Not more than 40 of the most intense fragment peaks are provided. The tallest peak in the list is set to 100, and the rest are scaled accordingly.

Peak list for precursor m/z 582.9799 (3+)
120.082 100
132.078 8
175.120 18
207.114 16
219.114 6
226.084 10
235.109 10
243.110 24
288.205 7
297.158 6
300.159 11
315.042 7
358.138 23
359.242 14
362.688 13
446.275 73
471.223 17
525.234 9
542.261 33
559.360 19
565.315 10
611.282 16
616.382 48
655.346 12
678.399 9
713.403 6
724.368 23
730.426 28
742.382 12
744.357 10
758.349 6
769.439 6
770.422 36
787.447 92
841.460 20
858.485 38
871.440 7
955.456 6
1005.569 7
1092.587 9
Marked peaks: 120.082 [imm F], 175.120 [y1], 207.114 [internal-SF-CO], 219.114 [internal-FA], 226.084 [b2-NH3], 235.109 [internal-SF], 243.110 [b2], 288.205 [y2], 300.159 [internal-DLA], 358.138 [b3], 359.242 [y3], 446.275 [y4], 471.223 [b4], 525.234 [b5-NH3], 542.261 [b5], 559.360 [y5], 616.382 [y6], 655.346 [b6], 713.403 [y7-NH3], 724.368 [b7-H2O], 730.426 [y7], 742.382 [b7], 769.439 [y8-H2O], 770.422 [y8-NH3], 787.447 [y8], 841.460 [y9-NH3], 858.485 [y9], 871.440 [b8-H2O], 1092.587 [y11]
Match: NQDLAISFAGNGLSALR
Estimated confidence: 99%
Error: +6.8 ppm
Bond coverage: 15 of 16
Residues the ladder does not order: N1-Q2

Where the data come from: Taxon: Homo sapiens. Fragmentation method: HCD.